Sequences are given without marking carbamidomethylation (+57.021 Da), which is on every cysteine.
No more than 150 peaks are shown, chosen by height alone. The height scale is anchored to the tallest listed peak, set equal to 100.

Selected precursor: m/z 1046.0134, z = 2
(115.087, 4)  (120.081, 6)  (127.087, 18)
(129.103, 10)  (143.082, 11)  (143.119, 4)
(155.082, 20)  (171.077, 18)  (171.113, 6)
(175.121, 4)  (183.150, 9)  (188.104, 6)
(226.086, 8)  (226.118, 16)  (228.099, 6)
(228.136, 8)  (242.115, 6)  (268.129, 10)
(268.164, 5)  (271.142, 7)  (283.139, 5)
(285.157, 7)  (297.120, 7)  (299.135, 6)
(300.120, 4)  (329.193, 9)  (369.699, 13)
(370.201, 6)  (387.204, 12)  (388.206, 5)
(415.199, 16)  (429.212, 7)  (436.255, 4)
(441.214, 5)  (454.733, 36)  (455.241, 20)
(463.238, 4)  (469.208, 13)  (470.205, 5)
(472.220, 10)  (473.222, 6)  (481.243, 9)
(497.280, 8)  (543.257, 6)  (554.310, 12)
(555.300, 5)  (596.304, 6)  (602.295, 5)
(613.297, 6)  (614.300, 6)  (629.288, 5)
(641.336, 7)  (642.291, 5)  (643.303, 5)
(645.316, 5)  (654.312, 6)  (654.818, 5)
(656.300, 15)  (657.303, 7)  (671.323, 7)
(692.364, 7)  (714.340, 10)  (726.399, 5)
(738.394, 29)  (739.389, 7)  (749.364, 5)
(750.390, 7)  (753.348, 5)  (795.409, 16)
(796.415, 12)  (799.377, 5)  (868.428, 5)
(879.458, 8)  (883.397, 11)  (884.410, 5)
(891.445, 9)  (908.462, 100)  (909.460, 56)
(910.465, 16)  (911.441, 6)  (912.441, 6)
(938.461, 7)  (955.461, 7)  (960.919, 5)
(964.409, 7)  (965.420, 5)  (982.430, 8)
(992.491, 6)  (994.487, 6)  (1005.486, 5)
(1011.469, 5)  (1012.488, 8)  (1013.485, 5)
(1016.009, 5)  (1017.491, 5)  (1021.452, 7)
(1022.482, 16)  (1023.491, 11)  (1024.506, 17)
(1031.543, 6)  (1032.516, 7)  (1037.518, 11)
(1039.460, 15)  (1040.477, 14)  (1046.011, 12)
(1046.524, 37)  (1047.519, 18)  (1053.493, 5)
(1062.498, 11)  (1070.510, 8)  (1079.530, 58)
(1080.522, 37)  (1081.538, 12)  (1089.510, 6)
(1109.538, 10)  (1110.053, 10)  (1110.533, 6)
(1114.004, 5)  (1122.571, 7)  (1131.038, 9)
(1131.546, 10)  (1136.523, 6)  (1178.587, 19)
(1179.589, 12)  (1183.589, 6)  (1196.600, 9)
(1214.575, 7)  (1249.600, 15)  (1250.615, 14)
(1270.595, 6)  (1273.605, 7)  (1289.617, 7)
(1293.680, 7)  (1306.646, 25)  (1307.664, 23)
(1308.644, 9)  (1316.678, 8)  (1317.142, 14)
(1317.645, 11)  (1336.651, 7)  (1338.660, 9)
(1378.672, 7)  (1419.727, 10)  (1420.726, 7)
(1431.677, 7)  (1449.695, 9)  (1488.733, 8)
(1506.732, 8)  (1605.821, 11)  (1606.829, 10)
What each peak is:
a2 127.087
b2 155.082
y1 175.121
b3 226.118
b4 283.139
y3 329.193
b6 441.214
y5 497.280
y6 554.310
y10-18 879.458
y11 994.487
a12 1012.488
a12+i 1013.485
y23^2 1017.491
b12-18 1022.482
b12-18+i 1023.491
b12 1040.477
y13 1122.571
y15 1308.644
Best candidate: GPAGSAGERGEAGPSGQAGPAGPR [likely]
Precursor neutral mass: 2090.012 Da

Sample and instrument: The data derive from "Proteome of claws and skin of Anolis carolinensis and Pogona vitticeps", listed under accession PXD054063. The study's record names Anolis carolinensis and Pogona vitticeps. Sample details: material: back skin. Protease: trypsin. Instrument: Orbitrap Exploris 480, HCD.